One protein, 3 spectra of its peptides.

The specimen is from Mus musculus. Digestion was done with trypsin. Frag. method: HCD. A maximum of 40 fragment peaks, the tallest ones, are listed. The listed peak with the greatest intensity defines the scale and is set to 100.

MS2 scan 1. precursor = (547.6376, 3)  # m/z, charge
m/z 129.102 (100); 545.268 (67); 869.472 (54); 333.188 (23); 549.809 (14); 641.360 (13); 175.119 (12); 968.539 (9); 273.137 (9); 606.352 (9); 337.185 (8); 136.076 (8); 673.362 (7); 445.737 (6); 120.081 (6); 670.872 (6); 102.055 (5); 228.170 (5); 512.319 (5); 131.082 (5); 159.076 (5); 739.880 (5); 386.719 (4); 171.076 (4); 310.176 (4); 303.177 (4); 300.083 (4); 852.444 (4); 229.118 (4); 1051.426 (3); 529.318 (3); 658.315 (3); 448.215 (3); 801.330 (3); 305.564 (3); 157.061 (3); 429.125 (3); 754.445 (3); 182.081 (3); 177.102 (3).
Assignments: 175.119 [y1 +R] | 333.188 [y3 +GT] | 448.215 [y4 +D] | 545.268 [y5 +P] | 273.137 [y5^2] | 673.362 [y6 +K] | 337.185 [y6^2] | 386.719 [y7^2 +V] | 512.319 [b4] | 641.360 [b5 +E] | 754.445 [b6 +L] | 869.472 [b7 +D] | 968.539 [b8 +V] | 852.444 [b7-17] | 131.082 [int. GT-28] | 159.076 [int. GT] | 228.170 [int. VK] | 229.118 [int. LD] | 102.055 [Imm-E]
Candidate: RIIEELDVKPDGTR (high, 99%)

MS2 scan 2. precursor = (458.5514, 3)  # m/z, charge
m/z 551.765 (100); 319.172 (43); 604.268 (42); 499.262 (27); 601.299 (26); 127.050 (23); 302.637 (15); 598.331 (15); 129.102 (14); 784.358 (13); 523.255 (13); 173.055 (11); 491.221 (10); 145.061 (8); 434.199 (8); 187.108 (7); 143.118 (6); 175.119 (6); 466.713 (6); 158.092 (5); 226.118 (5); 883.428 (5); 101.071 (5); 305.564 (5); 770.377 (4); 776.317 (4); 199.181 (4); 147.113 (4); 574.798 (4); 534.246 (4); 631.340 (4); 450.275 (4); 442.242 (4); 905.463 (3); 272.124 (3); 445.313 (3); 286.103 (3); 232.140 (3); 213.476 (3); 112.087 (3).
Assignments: 175.119 [y1 +R] | 232.140 [y2 +G] | 319.172 [y3 +S] | 434.199 [y4 +D] | 491.221 [y5 +G] | 604.268 [y6 +P(+15.99)] | 302.637 [y6^2] | 776.317 [y8 +GD] | 466.713 [y9^2 +R] | 523.255 [y10^2 +I] | 551.765 [y11^2 +G] | 601.299 [y12^2 +V] | 173.055 [b2 +GD] | 272.124 [b3 +V] | 598.331 [b6 +GIR] | 770.377 [b8 +GD] | 883.428 [b9 +P(+15.99)] | 158.092 [y1-17] | 145.061 [a2] | 286.103 [int. GDP(+15.99)] | 442.242 [int. IRGD] | 112.087 [Imm-R-17]
Candidate: GDVGIRGDP(+15.99)GDSGR (fairly high, 90%)

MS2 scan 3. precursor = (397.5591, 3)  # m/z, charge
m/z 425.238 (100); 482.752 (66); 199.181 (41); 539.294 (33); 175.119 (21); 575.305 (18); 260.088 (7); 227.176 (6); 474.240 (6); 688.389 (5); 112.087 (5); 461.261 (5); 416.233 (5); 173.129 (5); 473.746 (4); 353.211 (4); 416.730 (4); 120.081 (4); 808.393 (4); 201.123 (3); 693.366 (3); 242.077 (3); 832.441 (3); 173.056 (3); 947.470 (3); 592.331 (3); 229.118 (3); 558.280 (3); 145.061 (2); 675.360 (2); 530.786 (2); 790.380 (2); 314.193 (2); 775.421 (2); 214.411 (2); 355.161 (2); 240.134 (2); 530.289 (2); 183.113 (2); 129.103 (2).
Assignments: 175.119 [y1 +R] | 592.331 [y4 +NFR] | 353.211 [y5^2 +I] | 425.238 [y7^2 +GS] | 482.752 [y8^2 +D] | 539.294 [y9^2 +L] | 227.176 [b2 +LL] | 314.193 [y2-17] | 461.261 [y3-17] | 575.305 [y4-17] | 688.389 [y5-17] | 775.421 [y6-17] | 832.441 [y7-17] | 416.233 [y7-18^2] | 947.470 [y8-17] | 473.746 [y8-18^2] | 474.240 [y8-17^2] | 530.289 [y9-18^2] | 530.786 [y9-17^2] | 199.181 [a2] | 145.061 [int. GS] | 173.056 [int. DG] | 173.129 [int. SI-28] | 183.113 [int. SI-18] | 201.123 [int. SI] | 229.118 [int. LD] | 242.077 [int. DGS-18] | 260.088 [int. DGS] | 112.087 [Imm-R-17] | 120.081 [Imm-F]
Candidate: LLDGSINFRR (high, 99%)

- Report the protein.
  Collagen alpha-3(VI) chain (Col6a3, E9PWQ3).